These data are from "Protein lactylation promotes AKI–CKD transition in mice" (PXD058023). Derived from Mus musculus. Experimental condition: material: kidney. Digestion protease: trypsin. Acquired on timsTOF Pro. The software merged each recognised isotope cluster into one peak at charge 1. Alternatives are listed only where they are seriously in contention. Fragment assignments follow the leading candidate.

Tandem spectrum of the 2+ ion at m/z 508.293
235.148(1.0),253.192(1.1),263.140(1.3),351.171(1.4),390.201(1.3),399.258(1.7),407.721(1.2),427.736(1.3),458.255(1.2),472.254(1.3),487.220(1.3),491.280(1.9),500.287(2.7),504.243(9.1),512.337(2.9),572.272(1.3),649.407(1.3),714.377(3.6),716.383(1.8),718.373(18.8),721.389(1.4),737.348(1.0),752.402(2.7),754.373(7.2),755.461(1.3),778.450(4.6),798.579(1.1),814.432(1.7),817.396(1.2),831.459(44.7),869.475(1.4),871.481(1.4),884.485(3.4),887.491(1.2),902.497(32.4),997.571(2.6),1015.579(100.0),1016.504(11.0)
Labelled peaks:
390.20  y3 +QDK
504.24  y4 +N
718.37  y5 +K[hydroxyisobutyryl]
831.46  y6 +L
902.50  y7 +A
869.48  b7
487.22  y4-NH3
814.43  y6-NH3
407.72  y6-NH3++
884.49  y7-H2O
1015.58  p
572.27  internal-K[hydroxyisobutyryl]NQD
Ranking:
1. LALK[hydroxyisobutyryl]NQDK | 0.90
Formula: C44H78N12O15
Theoretical neutral mass: 1014.5710 Da
Explained intensity: 78%
Bonds covered: 6 of 7
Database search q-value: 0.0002
Organism: Mus musculus
Precursor neutral mass: 1014.571 Da
Residues the ladder does not order: Q6-D7